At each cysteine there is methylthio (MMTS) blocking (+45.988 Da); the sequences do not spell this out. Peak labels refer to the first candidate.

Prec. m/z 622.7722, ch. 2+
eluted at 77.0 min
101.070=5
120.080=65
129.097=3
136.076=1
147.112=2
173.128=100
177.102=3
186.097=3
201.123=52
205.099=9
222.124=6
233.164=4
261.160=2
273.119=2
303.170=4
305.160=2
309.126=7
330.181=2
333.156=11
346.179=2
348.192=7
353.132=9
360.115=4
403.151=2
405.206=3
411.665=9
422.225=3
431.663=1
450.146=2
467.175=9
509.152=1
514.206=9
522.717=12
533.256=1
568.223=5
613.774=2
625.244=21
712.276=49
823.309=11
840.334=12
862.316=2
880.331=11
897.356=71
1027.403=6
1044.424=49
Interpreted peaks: 173.128: a2; 897.356: y9; 120.080: F immonium; 201.123: b2; 712.276: y7; 1044.424: y10; 625.244: y6; 840.334: y8; 522.717: y10^2; 880.331: y9-NH3; 823.309: y8-NH3; 333.156: int FGQ; 205.099: int FG; 467.175: y4; 514.206: y10-NH3^2; 353.132: y3; 411.665: y8-H2O^2; 348.192: b3; 1027.403: y10-NH3; 101.070: Q immonium; 568.223: y5; 233.164: int LF-CO; 177.102: int FG-CO; 273.119: int GQS; 613.774: precursor-H2O^2; 261.160: int LF; 147.112: y1; 330.181: b3-H2O; 450.146: y4-NH3
ID: SLFGQSGTNCGK
Conf.: 0.99
Also possible: -
Bonds covered: 9 of 11 | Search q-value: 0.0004

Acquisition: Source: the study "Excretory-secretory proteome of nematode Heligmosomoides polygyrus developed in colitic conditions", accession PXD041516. The sample was obtained from Heligmosomoides polygyrus bakeri. L4 larvae collected 6 days post infection, cultured in vitro by sex; excretory-secretory proteins trypsin digested; LC-MS/MS on LTQ Orbitrap Elite (HCD); Mascot search against NCBInr Nematoda. Experimental condition: material: excretory-secretory products; time: L4 stage (6 days post infection). Digestion of the proteins employed trypsin. MS/MS acquired on LTQ Orbitrap Elite.